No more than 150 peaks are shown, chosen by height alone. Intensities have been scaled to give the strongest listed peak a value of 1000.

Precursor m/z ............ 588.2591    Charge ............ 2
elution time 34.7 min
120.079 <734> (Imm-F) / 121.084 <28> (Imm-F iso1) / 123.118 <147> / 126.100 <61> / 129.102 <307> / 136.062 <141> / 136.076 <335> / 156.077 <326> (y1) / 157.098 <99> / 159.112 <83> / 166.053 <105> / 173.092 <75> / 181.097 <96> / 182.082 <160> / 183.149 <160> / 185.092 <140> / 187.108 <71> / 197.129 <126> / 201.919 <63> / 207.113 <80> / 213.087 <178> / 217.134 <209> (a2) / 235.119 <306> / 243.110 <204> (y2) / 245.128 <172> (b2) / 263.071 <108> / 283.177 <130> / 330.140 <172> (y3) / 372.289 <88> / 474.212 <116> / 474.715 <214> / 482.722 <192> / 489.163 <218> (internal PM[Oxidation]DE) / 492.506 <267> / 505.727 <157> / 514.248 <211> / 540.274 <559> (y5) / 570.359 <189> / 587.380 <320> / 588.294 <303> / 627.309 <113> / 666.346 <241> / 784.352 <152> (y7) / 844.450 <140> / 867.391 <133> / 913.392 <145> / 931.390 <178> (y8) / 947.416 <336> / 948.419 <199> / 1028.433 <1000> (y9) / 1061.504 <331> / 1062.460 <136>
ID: FPM[Oxidation]DEPISSH [near certain]
Modifications: oxidation on M3
Precursor error: +6.1 ppm
Matched intensity: 37%
Cleavages seen: 7 of 9
From protein: Mitogen-activated protein kinase 6 (MAPK6, Q16659)
Neutral mass: 1174.504 Da
Order taken from the database: D4-E5, P6-I7

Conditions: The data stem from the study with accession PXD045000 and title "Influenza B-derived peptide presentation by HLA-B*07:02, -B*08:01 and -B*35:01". Taxon: Homo sapiens. The sample: strain: C1R.B*35:01; material: B-lymphoblastoid cells; genotype: transfected with HLA-B*35:01; treatment: uninfected; extract: HLA class I peptides immunopurified with W6/32 antibody; fraction: pool 5. Protease treatment was omitted before the peptides were measured. Measurements were performed with Q Exactive as the instrument.